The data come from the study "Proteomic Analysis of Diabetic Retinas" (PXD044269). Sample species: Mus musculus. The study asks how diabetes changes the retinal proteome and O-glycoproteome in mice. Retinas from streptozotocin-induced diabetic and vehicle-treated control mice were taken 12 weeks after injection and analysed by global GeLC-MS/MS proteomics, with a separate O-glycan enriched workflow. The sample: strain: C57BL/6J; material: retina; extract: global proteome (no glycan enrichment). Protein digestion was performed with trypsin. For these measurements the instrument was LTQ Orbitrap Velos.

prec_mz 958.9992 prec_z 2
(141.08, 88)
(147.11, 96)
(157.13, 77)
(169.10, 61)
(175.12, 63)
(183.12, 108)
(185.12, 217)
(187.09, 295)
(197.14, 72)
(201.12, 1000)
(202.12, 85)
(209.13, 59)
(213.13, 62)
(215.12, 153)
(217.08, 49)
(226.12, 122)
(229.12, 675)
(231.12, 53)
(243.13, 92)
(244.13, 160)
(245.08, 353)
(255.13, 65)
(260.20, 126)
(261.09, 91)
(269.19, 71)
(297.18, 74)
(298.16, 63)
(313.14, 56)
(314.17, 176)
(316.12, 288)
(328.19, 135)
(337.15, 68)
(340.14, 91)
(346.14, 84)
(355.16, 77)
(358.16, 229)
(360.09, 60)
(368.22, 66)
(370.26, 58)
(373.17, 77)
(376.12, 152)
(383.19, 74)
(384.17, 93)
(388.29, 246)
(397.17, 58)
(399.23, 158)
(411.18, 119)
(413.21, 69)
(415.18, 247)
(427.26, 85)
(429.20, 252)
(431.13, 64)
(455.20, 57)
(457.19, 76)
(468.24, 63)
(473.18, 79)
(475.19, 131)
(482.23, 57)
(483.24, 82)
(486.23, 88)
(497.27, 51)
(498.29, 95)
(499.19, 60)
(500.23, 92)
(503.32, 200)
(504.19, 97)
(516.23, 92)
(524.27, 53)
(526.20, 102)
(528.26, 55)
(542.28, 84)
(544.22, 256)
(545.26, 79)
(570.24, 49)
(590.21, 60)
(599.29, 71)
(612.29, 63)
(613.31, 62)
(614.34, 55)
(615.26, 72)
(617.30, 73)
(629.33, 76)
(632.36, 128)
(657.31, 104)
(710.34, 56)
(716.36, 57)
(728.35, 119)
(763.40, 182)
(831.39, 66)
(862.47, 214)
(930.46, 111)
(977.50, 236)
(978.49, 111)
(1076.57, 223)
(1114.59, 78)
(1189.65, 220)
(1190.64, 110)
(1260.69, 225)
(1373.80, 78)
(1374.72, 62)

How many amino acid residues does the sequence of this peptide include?
It has 17 residues.

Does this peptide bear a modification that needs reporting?
Nope.

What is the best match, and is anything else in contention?
DLADELALVDVMEDKLK, probability 99%

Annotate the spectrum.
y1 at 147.11; a2 at 201.12; b2 at 229.12; y2 at 260.20; int ELA at 314.17; int ADE at 316.12; int EDK-H2O at 355.16; int DEL at 358.16; int EDK at 373.17; int MED at 376.12; y3 at 388.29; b4-H2O at 397.17; int ALVD at 399.23; b4 at 415.18; int LADE at 429.20; int DVME at 475.19; y4 at 503.32; a5 at 516.23; b5 at 544.22; y5-H2O at 614.34; y5 at 632.36; b6 at 657.31; b7-H2O at 710.34; b7 at 728.35; y6 at 763.40; y7 at 862.47; y8 at 977.50; y9 at 1076.57; y10 at 1189.65; y11 at 1260.69

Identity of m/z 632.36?
m/z 632.36: y5, the last 5 residues (EDKLK), charge 1+.

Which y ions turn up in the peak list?
y1, y2, y3, y4, y5, y6, y7, y8, y9, y10 and y11.